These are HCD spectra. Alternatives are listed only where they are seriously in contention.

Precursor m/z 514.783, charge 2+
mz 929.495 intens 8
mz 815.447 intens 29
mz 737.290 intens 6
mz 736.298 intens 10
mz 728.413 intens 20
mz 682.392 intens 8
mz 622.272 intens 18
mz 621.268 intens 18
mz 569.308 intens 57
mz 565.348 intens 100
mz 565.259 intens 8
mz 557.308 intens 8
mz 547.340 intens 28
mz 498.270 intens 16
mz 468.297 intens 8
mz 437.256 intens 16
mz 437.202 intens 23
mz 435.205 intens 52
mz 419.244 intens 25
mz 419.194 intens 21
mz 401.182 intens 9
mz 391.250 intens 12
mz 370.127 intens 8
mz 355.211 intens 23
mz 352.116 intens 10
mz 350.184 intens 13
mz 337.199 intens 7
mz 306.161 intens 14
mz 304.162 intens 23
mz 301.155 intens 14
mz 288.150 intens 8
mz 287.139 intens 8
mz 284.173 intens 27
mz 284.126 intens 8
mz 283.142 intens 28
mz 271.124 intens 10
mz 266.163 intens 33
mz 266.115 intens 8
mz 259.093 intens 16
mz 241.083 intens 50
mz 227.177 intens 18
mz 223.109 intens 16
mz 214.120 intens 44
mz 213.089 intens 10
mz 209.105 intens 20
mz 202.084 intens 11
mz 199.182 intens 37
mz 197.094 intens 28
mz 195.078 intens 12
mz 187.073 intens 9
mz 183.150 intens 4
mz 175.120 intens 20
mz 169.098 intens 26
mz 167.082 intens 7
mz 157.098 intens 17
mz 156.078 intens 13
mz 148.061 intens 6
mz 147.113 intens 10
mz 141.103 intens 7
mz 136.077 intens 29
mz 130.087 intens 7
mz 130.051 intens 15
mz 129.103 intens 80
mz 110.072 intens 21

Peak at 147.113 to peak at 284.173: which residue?
Subtraction gives 137.060, which matches the residue mass of histidine (H) (137.059).

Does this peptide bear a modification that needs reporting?
No.

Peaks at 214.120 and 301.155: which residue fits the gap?
The gap is 87.035, which matches serine (S), residue mass 87.032.

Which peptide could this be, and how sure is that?
VNSYPLAHK (99%)

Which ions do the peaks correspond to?
| m/z | ion |
|---|---|
| 110.072 | immonium H |
| 129.103 | y1-H2O |
| 130.087 | y1-NH3 |
| 136.077 | immonium Y |
| 147.113 | y1 |
| 197.094 | b2-NH3 |
| 214.120 | b2 |
| 266.163 | y2-H2O |
| 283.142 | b3-H2O |
| 284.126 | b3-NH3 |
| 284.173 | y2 |
| 301.155 | b3 |
| 337.199 | y3-H2O |
| 355.211 | y3 |
| 419.244 | internal PLAH |
| 468.297 | y4 |
| 565.348 | y5 |
| 728.413 | y6 |
| 815.447 | y7 |
| 929.495 | y8 |